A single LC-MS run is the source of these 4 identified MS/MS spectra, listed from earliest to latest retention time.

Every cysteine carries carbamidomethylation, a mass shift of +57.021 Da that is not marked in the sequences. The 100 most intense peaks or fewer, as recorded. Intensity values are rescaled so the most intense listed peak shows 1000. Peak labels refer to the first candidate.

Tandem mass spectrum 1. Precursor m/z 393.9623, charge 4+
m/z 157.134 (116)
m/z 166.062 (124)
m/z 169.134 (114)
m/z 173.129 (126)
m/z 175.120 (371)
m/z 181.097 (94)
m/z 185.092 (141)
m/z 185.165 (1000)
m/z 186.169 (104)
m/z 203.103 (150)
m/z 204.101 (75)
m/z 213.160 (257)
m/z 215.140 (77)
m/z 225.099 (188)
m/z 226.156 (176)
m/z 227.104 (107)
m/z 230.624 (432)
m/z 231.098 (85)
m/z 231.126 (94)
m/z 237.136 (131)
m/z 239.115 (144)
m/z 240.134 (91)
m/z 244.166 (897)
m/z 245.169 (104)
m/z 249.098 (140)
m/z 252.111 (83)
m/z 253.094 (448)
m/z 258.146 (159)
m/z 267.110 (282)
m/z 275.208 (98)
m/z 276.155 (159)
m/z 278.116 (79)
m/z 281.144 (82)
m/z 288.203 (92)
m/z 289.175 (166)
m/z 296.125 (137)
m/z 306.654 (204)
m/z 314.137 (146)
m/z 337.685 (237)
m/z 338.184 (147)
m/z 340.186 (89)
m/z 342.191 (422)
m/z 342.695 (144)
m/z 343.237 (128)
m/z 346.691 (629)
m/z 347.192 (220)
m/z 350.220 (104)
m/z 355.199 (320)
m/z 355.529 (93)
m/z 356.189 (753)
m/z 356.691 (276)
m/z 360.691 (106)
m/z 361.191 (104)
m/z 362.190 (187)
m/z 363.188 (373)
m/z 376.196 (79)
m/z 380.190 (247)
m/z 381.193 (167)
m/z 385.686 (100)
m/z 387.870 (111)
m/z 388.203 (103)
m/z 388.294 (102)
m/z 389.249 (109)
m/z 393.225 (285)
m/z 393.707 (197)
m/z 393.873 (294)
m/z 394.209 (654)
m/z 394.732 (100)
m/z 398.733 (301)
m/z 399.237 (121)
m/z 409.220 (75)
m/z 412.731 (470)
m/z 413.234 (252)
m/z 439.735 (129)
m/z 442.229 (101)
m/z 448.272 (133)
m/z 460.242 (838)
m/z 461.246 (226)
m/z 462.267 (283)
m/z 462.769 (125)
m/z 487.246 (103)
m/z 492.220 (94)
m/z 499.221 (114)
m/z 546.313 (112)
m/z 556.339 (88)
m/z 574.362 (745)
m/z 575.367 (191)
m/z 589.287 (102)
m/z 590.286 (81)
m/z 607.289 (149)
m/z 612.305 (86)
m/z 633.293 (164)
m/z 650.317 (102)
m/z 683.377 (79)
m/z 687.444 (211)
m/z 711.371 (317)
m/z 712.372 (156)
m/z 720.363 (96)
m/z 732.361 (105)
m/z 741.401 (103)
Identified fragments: 244.166 [y2], 650.317 [y5], 213.160 [b2], 350.220 [b3], 711.371 [b6], 356.189 [b6^2], 412.731 [b7^2], 462.267 [b8^2], 226.156 [y2-18], 355.199 [y3-18], 633.293 [y5-17], 732.361 [y6-17], 185.165 [a2], 683.377 [a6], 499.221 [internal-HSHH], 186.169 [a2 M+1], 245.169 [y2 M+1], 356.691 [b6^2 M+1], 413.234 [b7^2 M+1], 462.769 [b8^2 M+1], 712.372 [b6 M+1]
Potential peptides:
  LVHSHHLVYNEPK [99%]
Calculated mass: 1571.8209 Da
Precursor error: -0.5 ppm
Explained intensity: 30%

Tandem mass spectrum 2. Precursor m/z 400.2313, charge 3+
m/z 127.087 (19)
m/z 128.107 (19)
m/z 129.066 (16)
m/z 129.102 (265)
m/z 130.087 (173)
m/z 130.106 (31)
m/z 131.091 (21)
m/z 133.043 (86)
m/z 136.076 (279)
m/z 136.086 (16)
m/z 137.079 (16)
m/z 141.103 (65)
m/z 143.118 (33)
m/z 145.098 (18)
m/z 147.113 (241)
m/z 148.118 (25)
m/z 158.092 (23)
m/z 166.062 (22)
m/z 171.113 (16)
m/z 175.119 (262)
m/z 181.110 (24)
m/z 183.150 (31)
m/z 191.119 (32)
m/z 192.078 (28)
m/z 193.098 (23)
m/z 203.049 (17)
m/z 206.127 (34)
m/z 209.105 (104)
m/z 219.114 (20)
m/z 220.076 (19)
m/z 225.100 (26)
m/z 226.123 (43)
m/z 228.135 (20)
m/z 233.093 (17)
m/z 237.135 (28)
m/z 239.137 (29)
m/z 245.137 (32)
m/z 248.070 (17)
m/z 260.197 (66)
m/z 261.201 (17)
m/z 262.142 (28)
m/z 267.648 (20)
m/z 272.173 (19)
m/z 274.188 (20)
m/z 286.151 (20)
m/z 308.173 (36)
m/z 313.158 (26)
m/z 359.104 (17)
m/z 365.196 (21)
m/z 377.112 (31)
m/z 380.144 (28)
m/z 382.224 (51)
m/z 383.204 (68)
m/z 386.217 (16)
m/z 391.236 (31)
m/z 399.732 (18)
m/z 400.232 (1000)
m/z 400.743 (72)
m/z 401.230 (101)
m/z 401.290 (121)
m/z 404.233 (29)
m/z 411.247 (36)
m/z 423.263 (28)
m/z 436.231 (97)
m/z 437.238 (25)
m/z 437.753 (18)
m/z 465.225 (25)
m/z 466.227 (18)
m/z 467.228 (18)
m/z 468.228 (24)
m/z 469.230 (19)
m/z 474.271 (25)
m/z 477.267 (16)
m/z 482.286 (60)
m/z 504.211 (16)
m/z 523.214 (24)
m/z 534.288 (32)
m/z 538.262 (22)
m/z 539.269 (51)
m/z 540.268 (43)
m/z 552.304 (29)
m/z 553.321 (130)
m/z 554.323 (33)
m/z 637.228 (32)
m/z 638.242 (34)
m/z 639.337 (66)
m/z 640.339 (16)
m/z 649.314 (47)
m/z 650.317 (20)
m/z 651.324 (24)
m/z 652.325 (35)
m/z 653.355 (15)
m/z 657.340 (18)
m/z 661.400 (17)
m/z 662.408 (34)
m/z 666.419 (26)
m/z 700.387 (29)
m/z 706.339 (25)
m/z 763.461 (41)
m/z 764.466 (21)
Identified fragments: 175.119 [y1], 274.188 [y2], 411.247 [y3], 206.127 [y3^2], 482.286 [y4], 553.321 [y5], 763.461 [y7], 209.105 [b2], 308.173 [b3], 436.231 [b4], 158.092 [y1-17], 437.753 [y8-17^2], 700.387 [b7-17], 386.217 [b8-17^2], 181.110 [a2], 400.232 [parent^3], 365.196 [internal-HVQ], 437.238 [b4 M+1], 554.323 [y5 M+1], 764.466 [y7 M+1]
Potential peptides:
  AHVQPLAAHVR [99%]
Calculated mass: 1197.6731 Da
Precursor error: -0.8 ppm
Explained intensity: 38%

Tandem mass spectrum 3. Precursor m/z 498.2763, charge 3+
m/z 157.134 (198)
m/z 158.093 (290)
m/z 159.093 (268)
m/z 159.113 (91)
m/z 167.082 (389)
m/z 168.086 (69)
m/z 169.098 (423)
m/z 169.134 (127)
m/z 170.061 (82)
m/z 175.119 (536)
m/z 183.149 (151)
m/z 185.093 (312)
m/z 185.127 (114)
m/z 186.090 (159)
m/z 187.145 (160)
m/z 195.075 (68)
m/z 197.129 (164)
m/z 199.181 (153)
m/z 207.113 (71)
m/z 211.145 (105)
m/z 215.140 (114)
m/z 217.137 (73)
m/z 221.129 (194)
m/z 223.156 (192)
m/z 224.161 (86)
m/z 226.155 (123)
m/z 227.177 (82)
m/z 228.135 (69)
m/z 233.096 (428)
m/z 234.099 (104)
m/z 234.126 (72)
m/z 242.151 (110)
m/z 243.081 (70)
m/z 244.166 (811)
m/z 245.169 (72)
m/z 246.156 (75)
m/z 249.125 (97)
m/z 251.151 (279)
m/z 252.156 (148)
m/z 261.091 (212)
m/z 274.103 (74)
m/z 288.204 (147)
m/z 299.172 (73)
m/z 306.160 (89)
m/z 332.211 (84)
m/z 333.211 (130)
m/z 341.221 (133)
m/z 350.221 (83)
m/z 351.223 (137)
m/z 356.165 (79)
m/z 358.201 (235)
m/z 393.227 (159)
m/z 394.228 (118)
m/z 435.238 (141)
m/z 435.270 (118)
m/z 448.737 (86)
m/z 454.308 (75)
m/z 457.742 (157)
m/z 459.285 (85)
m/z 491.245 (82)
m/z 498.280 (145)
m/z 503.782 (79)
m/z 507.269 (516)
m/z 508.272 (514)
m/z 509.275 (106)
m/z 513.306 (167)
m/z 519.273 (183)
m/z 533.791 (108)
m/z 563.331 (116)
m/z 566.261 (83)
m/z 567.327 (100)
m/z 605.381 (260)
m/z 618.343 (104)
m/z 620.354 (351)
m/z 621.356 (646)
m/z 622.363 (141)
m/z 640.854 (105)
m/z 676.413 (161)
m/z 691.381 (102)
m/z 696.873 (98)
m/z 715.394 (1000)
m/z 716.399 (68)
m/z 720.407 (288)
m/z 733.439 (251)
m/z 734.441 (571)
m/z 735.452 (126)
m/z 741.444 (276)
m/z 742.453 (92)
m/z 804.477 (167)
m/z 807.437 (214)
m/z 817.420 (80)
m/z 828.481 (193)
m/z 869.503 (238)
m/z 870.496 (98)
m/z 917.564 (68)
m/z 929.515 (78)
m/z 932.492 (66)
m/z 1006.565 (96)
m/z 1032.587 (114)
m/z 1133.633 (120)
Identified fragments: 244.166 [y2], 929.515 [y8], 533.791 [y9^2], 185.127 [b2], 226.155 [y2-18], 207.113 [y3-17^2], 157.134 [a2], 498.280 [parent^3], 159.093 [imm W], 245.169 [y2 M+1]
Potential peptides:
  LAELHDAVLTWPK [90%]
Calculated mass: 1491.8086 Da
Precursor error: -1.0 ppm
Explained intensity: 11%
Likely interfering peptide: ITFTDLQLKPYR (3+, m/z 498.95): 175.119 [y1], 215.140 [b2], 435.238 [y3], 563.331 [y4], 676.413 [y5], 804.477 [y6], 917.564 [y7], 1032.587 [y8], 1133.633 [y9]

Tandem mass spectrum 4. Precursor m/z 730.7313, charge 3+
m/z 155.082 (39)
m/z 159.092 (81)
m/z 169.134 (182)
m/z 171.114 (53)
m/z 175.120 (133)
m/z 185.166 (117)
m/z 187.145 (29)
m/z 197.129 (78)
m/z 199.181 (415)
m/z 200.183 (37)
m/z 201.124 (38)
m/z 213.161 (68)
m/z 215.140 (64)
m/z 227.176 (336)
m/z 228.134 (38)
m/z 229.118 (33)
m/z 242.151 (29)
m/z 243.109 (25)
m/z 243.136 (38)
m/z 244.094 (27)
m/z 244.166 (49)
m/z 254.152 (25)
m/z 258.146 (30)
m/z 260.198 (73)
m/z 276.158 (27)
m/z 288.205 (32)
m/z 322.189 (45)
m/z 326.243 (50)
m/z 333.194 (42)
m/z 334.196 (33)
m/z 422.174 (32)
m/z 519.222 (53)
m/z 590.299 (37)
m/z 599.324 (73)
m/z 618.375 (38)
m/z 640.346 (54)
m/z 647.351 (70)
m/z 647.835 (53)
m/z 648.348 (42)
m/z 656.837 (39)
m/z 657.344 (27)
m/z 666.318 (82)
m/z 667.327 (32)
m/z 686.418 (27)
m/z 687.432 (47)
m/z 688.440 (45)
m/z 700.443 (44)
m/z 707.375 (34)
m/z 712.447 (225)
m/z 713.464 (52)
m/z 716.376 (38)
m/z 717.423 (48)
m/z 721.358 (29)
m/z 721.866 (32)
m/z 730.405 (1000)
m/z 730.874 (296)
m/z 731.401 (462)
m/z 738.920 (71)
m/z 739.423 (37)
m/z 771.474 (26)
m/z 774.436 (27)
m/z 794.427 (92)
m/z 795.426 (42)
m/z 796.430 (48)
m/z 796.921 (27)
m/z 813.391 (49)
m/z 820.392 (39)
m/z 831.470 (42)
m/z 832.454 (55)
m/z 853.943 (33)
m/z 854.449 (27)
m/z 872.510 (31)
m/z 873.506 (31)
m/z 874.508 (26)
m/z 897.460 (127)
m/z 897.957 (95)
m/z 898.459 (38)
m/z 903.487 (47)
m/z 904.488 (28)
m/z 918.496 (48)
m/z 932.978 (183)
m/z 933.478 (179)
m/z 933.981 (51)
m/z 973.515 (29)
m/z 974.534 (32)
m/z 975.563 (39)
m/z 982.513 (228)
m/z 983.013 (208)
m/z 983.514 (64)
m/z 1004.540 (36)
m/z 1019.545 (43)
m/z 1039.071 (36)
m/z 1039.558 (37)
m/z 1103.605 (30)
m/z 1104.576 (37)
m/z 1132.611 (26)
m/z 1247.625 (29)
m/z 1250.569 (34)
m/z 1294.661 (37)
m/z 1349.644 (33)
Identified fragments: 260.198 [y2], 187.145 [y3^2], 244.166 [y4^2], 771.474 [y7], 738.920 [y13^2], 796.430 [y14^2], 853.943 [y15^2], 897.460 [y16^2], 932.978 [y17^2], 982.513 [y18^2], 227.176 [b2], 326.243 [b3], 973.515 [y18-18^2], 199.181 [a2], 258.146 [internal-VAS], 200.183 [a2 M+1], 739.423 [y13^2 M+1], 854.449 [y15^2 M+1], 897.957 [y16^2 M+1], 898.459 [y16^2 M+2], 933.478 [y17^2 M+1], 933.981 [y17^2 M+2], 983.013 [y18^2 M+1], 983.514 [y18^2 M+2]
Potential peptides:
  LLVASDDYGRDLTGVQNLLK [99%]
Calculated mass: 2189.1692 Da
Precursor error: +1.3 ppm
Explained intensity: 32%

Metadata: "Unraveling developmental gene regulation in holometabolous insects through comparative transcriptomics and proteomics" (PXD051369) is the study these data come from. Sampled organism(s): Bombyx mori. The digest was prepared with trypsin. Instrument: Orbitrap Exploris 480, HCD.